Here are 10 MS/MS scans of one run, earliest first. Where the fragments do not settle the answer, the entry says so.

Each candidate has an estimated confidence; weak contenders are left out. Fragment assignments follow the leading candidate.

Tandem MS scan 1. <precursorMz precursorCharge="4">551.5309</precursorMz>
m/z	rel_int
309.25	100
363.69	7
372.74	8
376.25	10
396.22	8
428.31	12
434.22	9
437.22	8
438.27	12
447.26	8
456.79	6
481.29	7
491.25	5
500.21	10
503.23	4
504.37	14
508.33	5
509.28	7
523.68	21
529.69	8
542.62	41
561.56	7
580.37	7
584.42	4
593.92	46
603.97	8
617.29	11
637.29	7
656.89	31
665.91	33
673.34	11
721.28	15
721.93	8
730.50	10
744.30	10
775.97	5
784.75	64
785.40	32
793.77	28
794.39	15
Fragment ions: 309.25: y4++, 376.25: y1, 447.26: y2, 500.21: b9-H2O++, 503.23: b3, 504.37: y3, 593.92: y10++, 617.29: y4, 637.29: y11++, 665.91: y12++, 673.34: b5, 730.50: y13++, 744.30: b6, 793.77: b15++
Plausible peptides:
#1 (tmt)-EGSP(ox)GAEGSP(ox)GRDGAP(ox)GAK(tmt) | 75%

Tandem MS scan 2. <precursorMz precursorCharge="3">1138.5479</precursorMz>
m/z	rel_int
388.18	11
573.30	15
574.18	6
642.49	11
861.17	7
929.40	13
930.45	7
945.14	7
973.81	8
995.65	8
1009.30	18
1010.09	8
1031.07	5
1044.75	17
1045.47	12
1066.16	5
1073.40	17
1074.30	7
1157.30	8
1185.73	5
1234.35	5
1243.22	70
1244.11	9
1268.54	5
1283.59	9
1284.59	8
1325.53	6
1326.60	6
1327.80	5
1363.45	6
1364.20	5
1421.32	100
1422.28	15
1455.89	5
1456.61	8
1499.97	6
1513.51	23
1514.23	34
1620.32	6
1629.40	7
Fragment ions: 929.40: y9-H2O, 930.45: y9-H2O isotope, 1009.30: y20++, 1044.75: y21++, 1157.30: y23++, 1185.73: b21++, 1234.35: b22++, 1268.54: b23-H2O++, 1326.60: b10, 1327.80: b10 isotope, 1455.89: b27++, 1513.51: y15, 1620.32: b30++
Plausible peptides:
#1 (tmt)-LRPCSRSAEPADLMGSPTAEAPSSPDGEEAR | 55%
#2 (tmt)-AATAAEVAASGSGEAREEAEAPGPAWDESQLR | 30%

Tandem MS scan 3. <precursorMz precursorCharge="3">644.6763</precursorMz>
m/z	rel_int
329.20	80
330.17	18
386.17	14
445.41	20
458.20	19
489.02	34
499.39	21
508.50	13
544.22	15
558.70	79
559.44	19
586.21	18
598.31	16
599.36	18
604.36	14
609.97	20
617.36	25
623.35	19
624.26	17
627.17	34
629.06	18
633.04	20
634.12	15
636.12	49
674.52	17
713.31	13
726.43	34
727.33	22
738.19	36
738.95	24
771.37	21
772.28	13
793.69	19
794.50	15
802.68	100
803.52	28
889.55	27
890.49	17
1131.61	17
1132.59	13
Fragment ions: 329.20: y3 or b1, 386.17: y7++, 445.41: b6++, 458.20: y4, 489.02: b7++, 499.39: b3, 508.50: b8-H2O++, 586.21: y5, 598.31: b4, 609.97: b10++, 726.43: b5, 738.19: b12++, 771.37: y7, 772.28: y7 isotope, 802.68: y15++ or b13++, 889.55: b6, 890.49: b6 isotope
Plausible peptides:
#1 (tmt)-VAVVQYSGQGQQQ(deam)PGR | 65%
#2 (tmt)-VAVVQYSGQGQQ(deam)QPGR | 10%

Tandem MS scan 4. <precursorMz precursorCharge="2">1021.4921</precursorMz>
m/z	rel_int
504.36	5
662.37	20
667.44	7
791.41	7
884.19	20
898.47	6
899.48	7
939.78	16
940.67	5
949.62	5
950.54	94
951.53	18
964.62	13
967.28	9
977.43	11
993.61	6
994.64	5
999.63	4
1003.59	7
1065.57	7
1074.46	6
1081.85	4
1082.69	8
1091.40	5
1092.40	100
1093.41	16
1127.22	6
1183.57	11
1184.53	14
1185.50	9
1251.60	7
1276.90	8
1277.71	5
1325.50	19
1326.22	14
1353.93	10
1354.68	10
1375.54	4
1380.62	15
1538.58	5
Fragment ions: 504.36: y2, 662.37: b4, 667.44: y3, 791.41: b5, 950.54: y5, 951.53: y5 isotope, 977.43: b7, 1065.57: y6, 1074.46: b8-H2O, 1092.40: b8, 1093.41: b8 isotope, 1251.60: y8, 1375.54: b10, 1380.62: y9, 1538.58: b11
Plausible peptides:
#1 (tmt)-STEDEGEDPWYQK(tmt) | 99%
PTMs: a TMT 6/10/11-plex tag on the N-terminus and a TMT 6/10/11-plex tag on K13; Formula: C84[13C]8H134N18[15N]2O32; Backbone bonds with an ion: 6 of 12; Species: Mus musculus; Order taken from the database: S1-D4, G6-E7, P9-W10, Q12-K13

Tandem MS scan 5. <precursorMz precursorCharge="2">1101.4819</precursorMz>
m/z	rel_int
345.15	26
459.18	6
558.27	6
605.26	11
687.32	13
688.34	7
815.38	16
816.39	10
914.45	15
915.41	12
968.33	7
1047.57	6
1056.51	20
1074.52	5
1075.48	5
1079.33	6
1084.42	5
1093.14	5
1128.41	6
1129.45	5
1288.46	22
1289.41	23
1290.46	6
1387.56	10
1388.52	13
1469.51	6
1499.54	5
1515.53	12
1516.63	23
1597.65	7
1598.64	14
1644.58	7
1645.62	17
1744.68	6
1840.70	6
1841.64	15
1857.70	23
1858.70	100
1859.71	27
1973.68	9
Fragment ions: 345.15: b1, 459.18: b2, 558.27: b3, 605.26: y5, 687.32: b4, 688.34: b4 isotope, 815.38: b5, 816.39: b5 isotope, 914.45: b6, 968.33: y8, 1056.51: b7-H2O, 1074.52: b7, 1128.41: y9, 1288.46: y10, 1387.56: y11, 1515.53: y12, 1597.65: b11, 1644.58: y13, 1840.70: y15-NH3, 1857.70: y15
Plausible peptides:
#1 (tmt)-N(deam)NVEQVC(cam)C(cam)SFEC(cam)QAAR | 98%
PTMs: a TMT 6/10/11-plex tag on the N-terminus, deamidation on N1, carbamidomethylation on C7, carbamidomethylation on C8 and carbamidomethylation on C12; Formula: C85[13C]4H141N26[15N]O32S3; Backbone bonds with an ion: 9 of 15; Species: Mus musculus; Order taken from the database: S9-E11, C12-R16

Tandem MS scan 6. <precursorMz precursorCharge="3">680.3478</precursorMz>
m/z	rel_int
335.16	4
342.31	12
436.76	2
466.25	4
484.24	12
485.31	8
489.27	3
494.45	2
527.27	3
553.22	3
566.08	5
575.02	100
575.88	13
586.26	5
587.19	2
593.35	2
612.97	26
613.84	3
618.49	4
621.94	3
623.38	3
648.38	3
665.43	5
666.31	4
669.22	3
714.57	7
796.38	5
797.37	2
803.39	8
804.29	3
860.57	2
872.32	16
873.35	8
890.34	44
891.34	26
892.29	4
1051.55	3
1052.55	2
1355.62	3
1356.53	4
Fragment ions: 342.31: y7++, 489.27: y5, 575.02: y12++, 612.97: b10-H2O++, 618.49: y13++, 621.94: b10++, 665.43: y7-H2O, 796.38: y8, 797.37: y8 isotope, 803.39: b5, 804.29: b5 isotope, 860.57: b15++, 872.32: b6-H2O, 873.35: b6-H2O isotope, 890.34: b6, 891.34: b6 isotope, 1051.55: y11, 1052.55: y11 isotope, 1355.62: b11
Plausible peptides:
#1 (tmt)-EEDEASPPSALPPGLGSR with an M+1 precursor | 90%
PTMs: a TMT 6/10/11-plex tag on the N-terminus; Formula: C84[13C]4H141N22[15N]O32; Backbone bonds with an ion: 7 of 17; Species: Mus musculus; Order taken from the database: E1-A5, P8-A10, G14-L15, G16-R18

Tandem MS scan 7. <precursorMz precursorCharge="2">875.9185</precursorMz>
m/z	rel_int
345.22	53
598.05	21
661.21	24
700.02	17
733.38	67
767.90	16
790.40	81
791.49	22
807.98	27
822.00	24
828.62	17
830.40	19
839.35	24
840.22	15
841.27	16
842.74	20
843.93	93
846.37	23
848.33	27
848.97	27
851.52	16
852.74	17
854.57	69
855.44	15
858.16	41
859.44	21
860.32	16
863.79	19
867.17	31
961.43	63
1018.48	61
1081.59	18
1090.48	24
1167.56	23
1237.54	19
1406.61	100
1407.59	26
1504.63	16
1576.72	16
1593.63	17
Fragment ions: 345.22: b1, 661.21: y5, 733.38: b4, 790.40: y6, 791.49: y6 isotope, 846.37: b5, 867.17: p-H2O++, 961.43: b6, 1018.48: y8, 1090.48: b7, 1406.61: y11, 1407.59: y11 isotope, 1576.72: b11
Plausible peptides:
#1 (tmt)-N(deam)C(cam)IDIDEC(cam)LVNR | 99%
PTMs: a TMT 6/10/11-plex tag on the N-terminus, deamidation on N1, carbamidomethylation on C2 and carbamidomethylation on C8; Formula: C68[13C]4H120N19[15N]O26S2; Backbone bonds with an ion: 6 of 11; Species: Mus musculus; Order taken from the database: C2-D4, C8-N11

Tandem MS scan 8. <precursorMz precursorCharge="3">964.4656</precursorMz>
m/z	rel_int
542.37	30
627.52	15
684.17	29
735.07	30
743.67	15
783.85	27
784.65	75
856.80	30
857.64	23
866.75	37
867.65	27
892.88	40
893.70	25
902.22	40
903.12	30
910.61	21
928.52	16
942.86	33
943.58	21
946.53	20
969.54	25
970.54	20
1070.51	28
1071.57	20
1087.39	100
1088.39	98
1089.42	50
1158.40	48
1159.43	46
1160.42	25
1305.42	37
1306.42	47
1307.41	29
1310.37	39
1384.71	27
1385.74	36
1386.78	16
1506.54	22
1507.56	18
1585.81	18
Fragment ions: 542.37: b3, 684.17: b13-H2O++, 743.67: b14++, 783.85: b15-H2O++, 866.75: b16++, 892.88: b17-H2O++, 902.22: b17++, 969.54: b8, 1070.51: b9, 1071.57: b9 isotope, 1310.37: b25++, 1384.71: b13
Plausible peptides:
#1 (tmt)-QIASGPSVTGGSITVM(ox)APDSCSPCQPR | 85%
PTMs: a TMT 6/10/11-plex tag on the N-terminus and oxidation on M16; Formula: C116[13C]4H200N33[15N]O42S3; Backbone bonds with an ion: 8 of 26; Species: Mus musculus; Order taken from the database: Q1-A3, S4-V8, G10-I13, V15-M16, P18-Q25, P26-R27

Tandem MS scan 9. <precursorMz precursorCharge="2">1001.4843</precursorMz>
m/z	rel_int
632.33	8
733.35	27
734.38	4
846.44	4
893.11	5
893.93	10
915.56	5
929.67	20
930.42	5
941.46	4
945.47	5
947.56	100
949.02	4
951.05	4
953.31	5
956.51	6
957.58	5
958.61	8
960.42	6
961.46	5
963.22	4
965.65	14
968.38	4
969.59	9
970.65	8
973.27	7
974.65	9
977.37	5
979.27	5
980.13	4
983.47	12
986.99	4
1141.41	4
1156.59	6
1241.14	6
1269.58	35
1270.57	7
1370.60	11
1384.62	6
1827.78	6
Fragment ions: 632.33: y5, 733.35: b5, 734.38: b5 isotope, 846.44: b6, 945.47: b7, 1156.59: y9, 1269.58: y10, 1270.57: y10 isotope, 1370.60: b10, 1384.62: y11, 1827.78: b14
Plausible peptides:
#1 (tmt)-ATSEN(deam)LVFYDENVDR | 90%
PTMs: a TMT 6/10/11-plex tag on the N-terminus and deamidation on N5; Formula: C84[13C]4H133N20[15N]O32; Backbone bonds with an ion: 6 of 14; Order taken from the database: A1-E4, F8-D10, E11-D14

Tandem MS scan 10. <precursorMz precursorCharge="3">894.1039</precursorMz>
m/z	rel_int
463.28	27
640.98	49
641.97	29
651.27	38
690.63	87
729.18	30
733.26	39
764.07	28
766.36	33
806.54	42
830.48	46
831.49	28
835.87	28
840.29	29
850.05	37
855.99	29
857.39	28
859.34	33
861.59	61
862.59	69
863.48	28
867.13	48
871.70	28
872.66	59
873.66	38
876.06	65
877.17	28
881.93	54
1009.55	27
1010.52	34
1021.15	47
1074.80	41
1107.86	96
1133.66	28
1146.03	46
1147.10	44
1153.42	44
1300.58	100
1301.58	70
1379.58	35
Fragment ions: 463.28: y2, 651.27: y4, 733.26: b4, 764.07: y11++, 766.36: y5, 835.87: b11++, 861.59: b5, 1009.55: y7, 1153.42: b7, 1300.58: b8, 1301.58: b8 isotope, 1379.58: y10
Plausible peptides:
#1 (tmt)-LYQVQYEM(ox)PLC(cam)DQDSTSK(tmt) with an M+1 precursor | 85%
PTMs: a TMT 6/10/11-plex tag on the N-terminus, oxidation on M8, carbamidomethylation on C11 and a TMT 6/10/11-plex tag on K18; Formula: C110[13C]8H185N25[15N]2O39S2; Backbone bonds with an ion: 8 of 17; Species: Mus musculus; Order taken from the database: L1-V4, Y6-E7, P9-C11, D12-Q13, S15-T16, S17-K18

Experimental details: Taxonomy: Mus musculus. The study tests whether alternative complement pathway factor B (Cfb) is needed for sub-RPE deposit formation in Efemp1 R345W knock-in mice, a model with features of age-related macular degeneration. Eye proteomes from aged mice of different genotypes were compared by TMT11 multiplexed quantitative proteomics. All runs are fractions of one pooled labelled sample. Protease: trypsin. Acquired on Orbitrap Fusion Lumos with CID. Fragments were measured at unit resolution, so match them within 0.5 m/z.